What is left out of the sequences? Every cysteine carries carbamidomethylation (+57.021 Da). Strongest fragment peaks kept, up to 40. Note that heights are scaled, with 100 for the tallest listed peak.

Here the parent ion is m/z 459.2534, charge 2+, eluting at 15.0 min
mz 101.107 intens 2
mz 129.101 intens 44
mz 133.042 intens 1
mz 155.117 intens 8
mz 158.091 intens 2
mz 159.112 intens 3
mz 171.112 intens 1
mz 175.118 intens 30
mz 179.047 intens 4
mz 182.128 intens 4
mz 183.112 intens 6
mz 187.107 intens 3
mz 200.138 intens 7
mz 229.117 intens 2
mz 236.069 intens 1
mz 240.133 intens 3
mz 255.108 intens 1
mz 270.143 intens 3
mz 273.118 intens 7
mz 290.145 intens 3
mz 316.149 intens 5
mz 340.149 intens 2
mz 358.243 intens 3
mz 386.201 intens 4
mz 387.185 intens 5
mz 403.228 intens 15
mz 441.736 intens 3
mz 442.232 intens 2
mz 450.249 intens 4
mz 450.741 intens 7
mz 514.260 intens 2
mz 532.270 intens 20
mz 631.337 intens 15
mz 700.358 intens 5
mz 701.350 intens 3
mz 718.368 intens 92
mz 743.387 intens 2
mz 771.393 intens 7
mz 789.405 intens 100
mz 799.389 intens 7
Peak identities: a1 (101.107), y1-NH3 (158.091), internal SV-CO (159.112), y1 (175.118), b2-H2O (182.128), b2-NH3 (183.112), internal SV (187.107), b2 (200.138), internal VE (229.117), b3-NH3 (270.143), y2-NH3 (273.118), y2 (290.145), internal SVE (316.149), y3-NH3 (386.201), internal ASVE (387.185), y3 (403.228), precursor-H2O++ (450.249), precursor-NH3++ (450.741), y4-H2O (514.260), y4 (532.270), y5 (631.337), y6-H2O (700.358), y6 (718.368), b7 (743.387), y7-H2O (771.393), y7 (789.405)
Interpretation: KASVEIDR, probability 0.99
PTMs: none | Matched intensity: 81% | Bonds covered: 7 of 7 | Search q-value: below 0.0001 | Neutral mass: 916.492 Da

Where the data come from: Digestion enzyme: trypsin. Mass spectrometer: Orbitrap Fusion Lumos. Fragmentation method: HCD.